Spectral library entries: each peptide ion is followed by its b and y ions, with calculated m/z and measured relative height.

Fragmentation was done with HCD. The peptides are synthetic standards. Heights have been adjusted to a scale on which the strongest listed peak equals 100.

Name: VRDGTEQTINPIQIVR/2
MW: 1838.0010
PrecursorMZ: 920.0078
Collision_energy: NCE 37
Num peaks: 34
175.119 100 y1
256.177 21 b2
274.187 33 y2
371.204 35 b3
387.271 17 y3
428.225 3 b4
444.215 11 b8^2
500.757 5 b9^2
515.330 16 y4
529.273 3 b5
557.778 25 b10^2
606.304 16 b11^2
628.414 4 y5
658.315 36 b6
662.846 3 b12^2
725.467 66 y6
726.876 6 b13^2
786.374 13 b7
839.510 49 y7
887.422 22 b8
952.594 34 y8
1000.506 28 b9
1053.641 41 y9
1114.549 86 b10
1181.700 45 y10
1211.601 3 b11
1310.743 19 y11
1324.686 22 b12
1411.790 6 y12
1452.744 19 b13
1468.812 32 y13
1565.828 13 b14
1583.839 29 y14
1664.897 10 b15

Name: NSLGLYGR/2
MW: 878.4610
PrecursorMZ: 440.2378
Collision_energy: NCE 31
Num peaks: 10
175.119 6 y1
202.082 19 b2
232.140 5 y2
315.166 8 b3
372.188 2 b4
395.204 20 y3
508.288 11 y4
565.309 100 y5
678.393 40 y6
765.425 7 y7

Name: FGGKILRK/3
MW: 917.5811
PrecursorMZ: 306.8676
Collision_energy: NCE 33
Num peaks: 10
147.113 9 y1
205.097 1 b2
265.195 6 y4^2
303.214 11 y2
329.242 6 y5^2
357.753 9 y6^2
386.264 17 y7^2
416.298 61 y3
529.382 100 y4
657.477 7 y5

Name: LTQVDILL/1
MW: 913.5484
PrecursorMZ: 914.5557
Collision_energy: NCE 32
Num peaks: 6
215.139 16 b2
245.186 13 y2
343.198 51 b3
442.266 33 b4
557.293 100 b5
670.377 46 b6

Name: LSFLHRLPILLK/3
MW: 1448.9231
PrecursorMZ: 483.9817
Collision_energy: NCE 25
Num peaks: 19
147.113 6 y1
201.123 11 b2
260.197 4 y2
348.192 2 b3
373.281 2 y3
377.722 2 b6^2
426.805 3 y7^2
434.264 5 b7^2
482.790 1 b8^2
495.335 14 y8^2
539.332 7 b9^2
551.877 22 y9^2
583.418 6 y5
595.874 14 b10^2
625.411 64 y10^2
652.416 6 b11^2
668.927 100 y11^2
696.502 1 y6
1077.657 1 b9

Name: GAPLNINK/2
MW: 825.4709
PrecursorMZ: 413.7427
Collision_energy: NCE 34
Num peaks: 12
129.066 37 b2
147.113 27 y1
226.119 38 b3
261.156 89 y2
339.203 5 b4
349.713 94 y6^2
374.240 32 y3
453.246 4 b5
488.283 100 y4
566.330 3 b6
601.367 100 y5
698.420 35 y6

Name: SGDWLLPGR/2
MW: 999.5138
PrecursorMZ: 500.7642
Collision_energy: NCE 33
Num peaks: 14
145.061 13 b2
175.119 16 y1
232.140 3 y2
260.088 27 b3
329.193 93 y3
371.224 2 y6^2
442.277 100 y4
446.167 15 b4
555.361 89 y5
559.251 13 b5
672.335 2 b6
741.441 24 y6
856.468 6 y7
913.489 2 y8

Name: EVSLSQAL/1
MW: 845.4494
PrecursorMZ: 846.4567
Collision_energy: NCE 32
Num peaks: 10
132.102 31 y1
203.139 10 y2
229.118 50 b2
316.150 100 b3
331.198 26 y3
418.230 21 y4
429.234 19 b4
516.266 26 b5
644.325 16 b6
715.362 27 b7

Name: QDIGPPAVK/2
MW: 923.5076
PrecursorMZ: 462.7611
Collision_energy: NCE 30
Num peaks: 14
147.113 25 y1
244.093 24 b2
246.181 11 y2
256.166 7 y5^2
284.676 3 y6^2
317.218 6 y3
341.218 3 y7^2
357.177 5 b3
414.271 24 y4
511.324 55 y5
568.345 100 y6
679.341 2 b7
681.429 30 y7
796.456 10 y8

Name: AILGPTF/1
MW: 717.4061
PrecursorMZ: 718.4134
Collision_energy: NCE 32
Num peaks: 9
166.086 3 y1
185.128 23 b2
267.134 27 y2
298.213 4 b3
355.234 7 b4
364.187 100 y3
421.208 44 y4
534.292 19 y5
553.334 2 b6